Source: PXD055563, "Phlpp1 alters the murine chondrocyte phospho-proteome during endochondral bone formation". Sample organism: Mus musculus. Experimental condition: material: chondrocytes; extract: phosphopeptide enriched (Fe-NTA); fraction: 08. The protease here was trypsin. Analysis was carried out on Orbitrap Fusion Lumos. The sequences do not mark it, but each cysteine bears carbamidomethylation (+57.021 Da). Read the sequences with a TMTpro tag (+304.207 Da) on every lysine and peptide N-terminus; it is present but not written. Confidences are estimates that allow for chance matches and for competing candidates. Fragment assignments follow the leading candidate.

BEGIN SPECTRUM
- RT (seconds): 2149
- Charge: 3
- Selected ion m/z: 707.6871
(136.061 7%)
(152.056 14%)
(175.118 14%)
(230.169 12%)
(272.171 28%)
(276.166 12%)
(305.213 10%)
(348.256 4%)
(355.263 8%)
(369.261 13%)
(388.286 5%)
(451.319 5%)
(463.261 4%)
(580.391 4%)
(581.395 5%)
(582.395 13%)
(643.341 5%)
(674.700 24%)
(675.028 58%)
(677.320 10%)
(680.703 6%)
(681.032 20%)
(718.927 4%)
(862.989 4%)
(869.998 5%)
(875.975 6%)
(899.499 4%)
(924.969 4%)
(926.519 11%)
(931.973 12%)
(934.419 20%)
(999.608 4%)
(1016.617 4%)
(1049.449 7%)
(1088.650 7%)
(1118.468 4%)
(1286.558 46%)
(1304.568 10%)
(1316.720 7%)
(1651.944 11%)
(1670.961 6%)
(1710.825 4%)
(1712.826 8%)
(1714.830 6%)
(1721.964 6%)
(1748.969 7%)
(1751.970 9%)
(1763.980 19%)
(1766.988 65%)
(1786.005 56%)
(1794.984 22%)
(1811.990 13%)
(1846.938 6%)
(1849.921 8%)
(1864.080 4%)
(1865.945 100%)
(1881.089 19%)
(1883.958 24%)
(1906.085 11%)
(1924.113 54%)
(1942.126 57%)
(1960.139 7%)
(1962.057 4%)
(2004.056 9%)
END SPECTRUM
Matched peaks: 175.12 [y_1], 276.17 [y_2], 677.32 [y_6], 934.42 [y_8], 1049.45 [y_9], 369.26 [b_1^2+], 1118.47 [y_10-H3PO4], 1286.56 [y_12-H3PO4], 675.03 [precursor-H3PO4^3+], 305.21 [tag ion]
Best hit: KPAS[Phospho]DQESGQETR - 0.99
Modified residues: phosphorylation on S4
Molecular formula: C72[13C]14H144N21[15N]4O34P
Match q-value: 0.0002
Protein's organism: Mus musculus